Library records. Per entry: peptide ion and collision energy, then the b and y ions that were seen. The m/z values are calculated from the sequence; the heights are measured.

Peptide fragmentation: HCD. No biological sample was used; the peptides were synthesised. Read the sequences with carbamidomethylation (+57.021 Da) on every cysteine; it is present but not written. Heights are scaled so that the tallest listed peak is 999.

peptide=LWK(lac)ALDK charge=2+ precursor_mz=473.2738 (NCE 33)
1) peak 147.113 / 242 y1+
2) peak 262.140 / 325 y2+
3) peak 300.171 / 127 b2+
4) peak 323.692 / 18 y5++
5) peak 375.224 / 241 y3+
6) peak 416.732 / 81 y6++
7) peak 446.261 / 455 y4+
8) peak 571.324 / 49 b4+
9) peak 646.377 / 999 y5+
10) peak 832.456 / 517 y6+

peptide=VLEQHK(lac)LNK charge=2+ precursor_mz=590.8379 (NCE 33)
1) peak 147.113 / 424 y1+
2) peak 213.160 / 712 b2+
3) peak 261.156 / 450 y2+
4) peak 342.202 / 109 b3+
5) peak 356.211 / 68 y5++
6) peak 374.240 / 208 y3+
7) peak 404.222 / 33 b6++
8) peak 420.240 / 43 y6++
9) peak 470.261 / 39 b4+
10) peak 484.762 / 289 y7++
11) peak 541.304 / 910 y8++
12) peak 574.356 / 515 y4+
13) peak 607.320 / 148 b5+
14) peak 711.415 / 689 y5+
15) peak 807.436 / 326 b6+
16) peak 839.473 / 292 y6+
17) peak 920.520 / 214 b7+
18) peak 968.516 / 999 y7+
19) peak 1034.563 / 139 b8+
20) peak 1081.600 / 216 y8+

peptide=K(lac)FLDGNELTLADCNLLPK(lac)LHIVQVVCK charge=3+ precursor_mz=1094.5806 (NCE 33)
1) peak 147.113 / 150 y1+
2) peak 348.192 / 999 b2+
3) peak 406.212 / 168 y3+
4) peak 461.276 / 694 b3+
5) peak 495.251 / 28 b8++
6) peak 545.774 / 49 b9++
7) peak 576.303 / 259 b4+
8) peak 637.835 / 44 b11++
9) peak 747.367 / 100 b6+
10) peak 876.410 / 224 b7+
11) peak 989.494 / 162 b8+
12) peak 1004.540 / 58 y16++
13) peak 1090.542 / 118 b9+
14) peak 1274.663 / 35 b11+
15) peak 1325.209 / 43 y22++
16) peak 1389.690 / 55 b12+
17) peak 1411.233 / 100 y24++
18) peak 1488.299 / 33 b25++
19) peak 2008.072 / 60 y16+

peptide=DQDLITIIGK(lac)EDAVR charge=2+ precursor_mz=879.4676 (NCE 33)
1) peak 175.119 / 125 y1+
2) peak 244.093 / 276 b2+
3) peak 274.187 / 20 y2+
4) peak 345.224 / 154 y3+
5) peak 359.120 / 826 b3+
6) peak 460.251 / 59 y4+
7) peak 472.204 / 252 b4+
8) peak 585.288 / 64 b5+
9) peak 589.294 / 63 y5+
10) peak 686.336 / 50 b6+
11) peak 789.410 / 88 y6+
12) peak 799.420 / 12 b7+
13) peak 846.432 / 648 y7+
14) peak 959.516 / 688 y8+
15) peak 1072.600 / 290 y9+
16) peak 1173.647 / 999 y10+
17) peak 1286.731 / 371 y11+
18) peak 1399.816 / 50 y12+
19) peak 1514.842 / 78 y13+

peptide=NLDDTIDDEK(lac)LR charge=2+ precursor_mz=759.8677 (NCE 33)
1) peak 175.119 / 156 y1+
2) peak 228.134 / 268 b2+
3) peak 288.203 / 78 y2+
4) peak 343.161 / 75 b3+
5) peak 458.188 / 39 b4+
6) peak 488.319 / 107 y3+
7) peak 559.236 / 75 b5+
8) peak 617.362 / 248 y4+
9) peak 732.389 / 318 y5+
10) peak 847.416 / 784 y6+
11) peak 960.500 / 420 y7+
12) peak 1061.547 / 374 y8+
13) peak 1176.574 / 410 y9+
14) peak 1291.601 / 999 y10+
15) peak 1404.685 / 20 y11+

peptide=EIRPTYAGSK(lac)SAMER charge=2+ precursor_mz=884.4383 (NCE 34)
1) peak 175.119 / 407 y1+
2) peak 399.235 / 345 b3+
3) peak 685.324 / 98 y12++
4) peak 819.917 / 999 y14++
5) peak 937.441 / 131 y8+
6) peak 1008.478 / 234 y9+
7) peak 1171.541 / 96 y10+
8) peak 1262.638 / 63 b11+
9) peak 1369.642 / 707 y12+
10) peak 1593.758 / 119 b14+